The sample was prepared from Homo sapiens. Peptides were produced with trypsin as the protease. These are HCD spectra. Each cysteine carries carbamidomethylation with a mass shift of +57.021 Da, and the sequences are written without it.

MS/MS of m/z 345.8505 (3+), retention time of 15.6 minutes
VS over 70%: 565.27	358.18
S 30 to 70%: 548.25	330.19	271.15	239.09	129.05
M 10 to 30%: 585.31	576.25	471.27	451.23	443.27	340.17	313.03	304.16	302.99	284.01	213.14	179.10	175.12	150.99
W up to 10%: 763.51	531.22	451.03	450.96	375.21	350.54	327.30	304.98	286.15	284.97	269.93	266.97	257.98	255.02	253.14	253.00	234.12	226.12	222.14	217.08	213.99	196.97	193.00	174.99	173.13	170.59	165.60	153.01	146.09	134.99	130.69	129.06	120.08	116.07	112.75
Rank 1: RNSINFER
Certainty: 0.99
Competing matches: nothing close
PTMs: none
Chemical formula: C43H70N16O14
Theoretical neutral mass: 1034.5257 Da
Intensity explained: 59%
Measured neutral mass: 1034.530 Da
Order taken from the database: R1-N2
Annotated peaks:
* 120.08 = immonium F
* 170.59 = b3-H2O(2+)
* 175.12 = y1
* 226.12 = y3(2+)
* 253.14 = b2-H2O
* 271.15 = b2
* 286.15 = y2-H2O
* 304.16 = y2
* 330.19 = a3
* 340.17 = precursor-NH3(3+)
* 358.18 = b3
* 443.27 = a4
* 451.23 = y3
* 471.27 = b4
* 548.25 = y4-NH3
* 565.27 = y4
* 585.31 = b5